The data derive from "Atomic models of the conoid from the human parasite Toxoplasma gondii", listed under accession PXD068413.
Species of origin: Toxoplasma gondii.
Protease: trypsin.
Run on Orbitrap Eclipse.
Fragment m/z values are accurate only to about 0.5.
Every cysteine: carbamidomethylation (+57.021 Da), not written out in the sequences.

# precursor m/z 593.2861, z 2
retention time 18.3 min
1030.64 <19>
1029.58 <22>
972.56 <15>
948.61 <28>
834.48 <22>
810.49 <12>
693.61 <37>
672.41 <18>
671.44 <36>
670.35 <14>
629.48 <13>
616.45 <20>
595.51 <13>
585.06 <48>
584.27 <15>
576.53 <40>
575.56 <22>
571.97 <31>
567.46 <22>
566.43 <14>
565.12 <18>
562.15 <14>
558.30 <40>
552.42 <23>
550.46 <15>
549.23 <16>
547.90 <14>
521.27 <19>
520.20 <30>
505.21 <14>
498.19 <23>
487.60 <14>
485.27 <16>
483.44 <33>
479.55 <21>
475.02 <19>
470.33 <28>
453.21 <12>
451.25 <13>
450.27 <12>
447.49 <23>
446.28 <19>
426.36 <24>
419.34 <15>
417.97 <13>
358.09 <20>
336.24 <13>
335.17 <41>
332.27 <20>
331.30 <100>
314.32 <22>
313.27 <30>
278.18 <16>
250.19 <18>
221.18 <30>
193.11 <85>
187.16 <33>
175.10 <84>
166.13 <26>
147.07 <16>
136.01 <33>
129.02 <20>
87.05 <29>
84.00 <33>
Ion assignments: y1 +R = 175.10; y2 +R = 331.30; y3 +D = 446.28; y6 2+ +YIE = 426.36; y7 2+ +N = 483.44; b2 +GY = 221.18; b3 +N = 335.17; b4 +Y = 498.19; y2-H2O = 313.27; y4-NH3 = 558.30; y5-H2O = 670.35; y6-NH3 = 834.48; a2 = 193.11; precursor-H2O 2+ = 584.27; imm(Y) = 136.01
Potential peptides:
#1 GYNYIEDRR | 0.99
Elemental formula: C51H76N16O17; Calculated mass: 1184.5574 Da; Mass error: +0.2 ppm; Matched intensity: 37%; Bond coverage: 6 of 8; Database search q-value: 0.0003; From protein: Uncharacterized protein (TGME49_223040, S8FBB2); Taxon: Toxoplasma gondii; Neutral mass: 1184.558 Da; Residues whose order the peaks leave open: G1-Y2, I5-E6